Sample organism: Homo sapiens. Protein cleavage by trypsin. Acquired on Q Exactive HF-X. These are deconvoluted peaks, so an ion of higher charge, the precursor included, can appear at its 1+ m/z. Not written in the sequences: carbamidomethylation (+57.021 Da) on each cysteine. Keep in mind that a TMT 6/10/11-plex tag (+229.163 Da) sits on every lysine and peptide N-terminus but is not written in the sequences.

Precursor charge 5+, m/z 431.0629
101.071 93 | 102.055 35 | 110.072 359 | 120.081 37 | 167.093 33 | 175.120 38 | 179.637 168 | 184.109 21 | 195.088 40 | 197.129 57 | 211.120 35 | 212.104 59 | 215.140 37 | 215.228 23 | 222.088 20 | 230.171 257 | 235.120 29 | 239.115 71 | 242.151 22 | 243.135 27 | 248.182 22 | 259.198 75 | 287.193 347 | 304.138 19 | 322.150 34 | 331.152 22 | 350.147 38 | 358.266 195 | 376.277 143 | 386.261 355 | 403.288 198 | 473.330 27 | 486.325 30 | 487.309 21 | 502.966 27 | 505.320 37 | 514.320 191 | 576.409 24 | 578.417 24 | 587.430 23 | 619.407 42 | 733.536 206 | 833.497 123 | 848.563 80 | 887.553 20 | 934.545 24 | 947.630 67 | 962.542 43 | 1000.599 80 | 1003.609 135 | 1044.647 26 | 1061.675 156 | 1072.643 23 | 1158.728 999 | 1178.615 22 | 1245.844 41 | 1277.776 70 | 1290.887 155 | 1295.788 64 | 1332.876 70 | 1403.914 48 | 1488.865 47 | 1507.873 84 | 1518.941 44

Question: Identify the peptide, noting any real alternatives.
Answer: GVQLQTHPNVDKK - very strong

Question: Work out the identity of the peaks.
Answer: y6 1158.728, imm. H 110.072, b2 386.261, b1 287.193, whole tag 230.171, y2 733.536, a2 358.266, b3 514.320, y5 1061.675, y1 376.277, imm. Q 101.071, y9-NH3 1507.873, y3 848.563, a1 259.198, internal-TH 239.115, y7-H2O 1277.776, y4 947.630, y7 1295.788, internal-PN 212.104, internal-TH-CO 211.120, a3 486.325, internal-HP 235.120, y5-NH3 1044.647, internal-QL 242.151, internal-PN-CO 184.109

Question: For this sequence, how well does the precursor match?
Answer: Calculated m/z: 431.0629; error: 0.0 ppm.

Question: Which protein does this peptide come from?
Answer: Coatomer subunit delta (ARCN1, P48444), residues 324 to 336.

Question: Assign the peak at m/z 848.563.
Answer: Peak at m/z 848.563, assigned y3: the last 3 residues (DKK), charge 1+.

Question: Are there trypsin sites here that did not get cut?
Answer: The count is 1, after K12.